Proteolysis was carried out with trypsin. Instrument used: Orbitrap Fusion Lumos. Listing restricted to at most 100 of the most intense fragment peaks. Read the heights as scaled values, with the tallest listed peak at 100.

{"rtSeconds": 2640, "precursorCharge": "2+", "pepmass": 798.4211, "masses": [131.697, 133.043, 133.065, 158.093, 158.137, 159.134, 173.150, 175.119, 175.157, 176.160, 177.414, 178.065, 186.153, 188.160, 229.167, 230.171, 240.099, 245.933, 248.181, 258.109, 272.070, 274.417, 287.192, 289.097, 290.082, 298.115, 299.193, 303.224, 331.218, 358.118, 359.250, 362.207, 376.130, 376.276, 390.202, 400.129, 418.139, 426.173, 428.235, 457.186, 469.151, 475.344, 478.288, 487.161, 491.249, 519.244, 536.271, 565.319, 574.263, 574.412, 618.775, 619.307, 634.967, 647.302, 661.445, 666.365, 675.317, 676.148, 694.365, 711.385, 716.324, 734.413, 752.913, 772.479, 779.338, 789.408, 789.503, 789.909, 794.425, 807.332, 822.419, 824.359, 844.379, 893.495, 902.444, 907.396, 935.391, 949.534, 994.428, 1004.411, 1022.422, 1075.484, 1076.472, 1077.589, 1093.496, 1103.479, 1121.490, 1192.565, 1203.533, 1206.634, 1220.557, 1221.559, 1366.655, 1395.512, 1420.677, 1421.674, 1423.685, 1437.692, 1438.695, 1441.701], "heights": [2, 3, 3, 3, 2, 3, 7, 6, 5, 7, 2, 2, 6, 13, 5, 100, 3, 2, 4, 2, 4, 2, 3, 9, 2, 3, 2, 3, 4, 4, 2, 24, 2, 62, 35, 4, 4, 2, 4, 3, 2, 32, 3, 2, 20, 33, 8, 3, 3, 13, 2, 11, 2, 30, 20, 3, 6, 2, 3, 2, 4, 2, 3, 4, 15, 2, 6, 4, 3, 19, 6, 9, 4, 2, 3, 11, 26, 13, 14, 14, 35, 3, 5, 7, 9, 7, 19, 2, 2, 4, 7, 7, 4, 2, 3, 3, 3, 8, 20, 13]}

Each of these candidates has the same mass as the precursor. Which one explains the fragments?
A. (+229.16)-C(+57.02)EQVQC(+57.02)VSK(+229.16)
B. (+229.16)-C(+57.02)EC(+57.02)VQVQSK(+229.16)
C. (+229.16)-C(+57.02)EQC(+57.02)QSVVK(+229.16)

Answer C: (+229.16)-C(+57.02)EQC(+57.02)QSVVK(+229.16). How many b and y ions does each candidate match? 8 for A, 6 for B and 16 for C.

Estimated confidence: 0.99
Peak annotations: 133.04 -> immonium C(cam) | 230.17 -> cleaved tag | 240.10 -> internal-EQ-H2O | 258.11 -> internal-EQ | 289.10 -> internal-QC(+57.02) | 358.12 -> internal-C(+57.02)QS-H2O | 359.25 -> y1-NH3 | 362.21 -> a1 | 376.13 -> internal-C(+57.02)QS | 376.28 -> y1 | 390.20 -> b1 | 400.13 -> internal-EQC(+57.02)-H2O | 418.14 -> internal-EQC(+57.02) | 475.34 -> y2 | 491.25 -> a2 | 519.24 -> b2 | 574.41 -> y3 | 619.31 -> a3 | 647.30 -> b3 | 661.45 -> y4 | 772.48 -> y5-NH3 | 779.34 -> a4 | 789.41 -> prec-H2O++ | 789.50 -> y5 | 789.91 -> prec-NH3++ | 807.33 -> b4 | 907.40 -> a5 | 935.39 -> b5 | 949.53 -> y6 | 994.43 -> a6 | 1004.41 -> b6-H2O | 1022.42 -> b6 | 1077.59 -> y7 | 1093.50 -> a7 | 1103.48 -> b7-H2O | 1121.49 -> b7 | 1192.57 -> a8 | 1203.53 -> b8-NH3 | 1206.63 -> y8 | 1220.56 -> b8 | 1221.56 -> b8 isotope